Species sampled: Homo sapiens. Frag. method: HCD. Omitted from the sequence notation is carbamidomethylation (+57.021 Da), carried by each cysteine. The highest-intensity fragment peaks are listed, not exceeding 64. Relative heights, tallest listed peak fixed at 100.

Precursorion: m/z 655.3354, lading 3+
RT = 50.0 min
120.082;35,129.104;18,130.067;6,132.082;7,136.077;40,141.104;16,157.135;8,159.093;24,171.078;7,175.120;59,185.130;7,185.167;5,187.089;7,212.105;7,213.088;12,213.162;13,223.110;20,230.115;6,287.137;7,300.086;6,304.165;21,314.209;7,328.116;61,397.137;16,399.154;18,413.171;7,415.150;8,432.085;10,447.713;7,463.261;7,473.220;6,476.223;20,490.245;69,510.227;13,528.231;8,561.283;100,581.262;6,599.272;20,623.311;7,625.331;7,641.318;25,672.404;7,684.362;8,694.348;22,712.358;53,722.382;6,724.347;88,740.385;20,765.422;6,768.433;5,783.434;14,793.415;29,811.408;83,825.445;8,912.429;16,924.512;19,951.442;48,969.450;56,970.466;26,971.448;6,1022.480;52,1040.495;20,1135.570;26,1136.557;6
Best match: APDDSLLVLAGTSYAWER
ID confidence: very strong, 99%
Theoretical neutral mass: 1962.9687 Da | Precursor error: +8.0 ppm | Intensity explained: 75% | Species: Homo sapiens | Observed mass: 1962.984 Da
Assigned peaks:
175.120	y1
304.165	y2
490.245	y3
561.283	y4
724.347	y5
912.429	y7
969.450	y8
1040.495	y9
783.434	y14++
399.154	b4
599.272	b6
712.358	b7
924.512	b9
287.137	y2-NH3
473.220	y3-NH3
447.713	y7-H2O++
951.442	y8-H2O
476.223	y8-H2O++
1022.480	y9-H2O
1135.570	y10-H2O
1136.557	y10-NH3
581.262	b6-H2O
694.348	b7-H2O
793.415	b8-H2O
141.104	a2
684.362	a7
157.135	internal LA-CO
185.130	internal LA
185.167	internal LV-CO
212.105	internal AGT-H2O
213.088	internal PD
213.162	internal LV
230.115	internal AGT
314.209	internal SLL
328.116	internal PDD
415.150	internal PDDS
528.231	internal PDDSL
641.318	internal PDDSLL
136.077	immonium Y
159.093	immonium W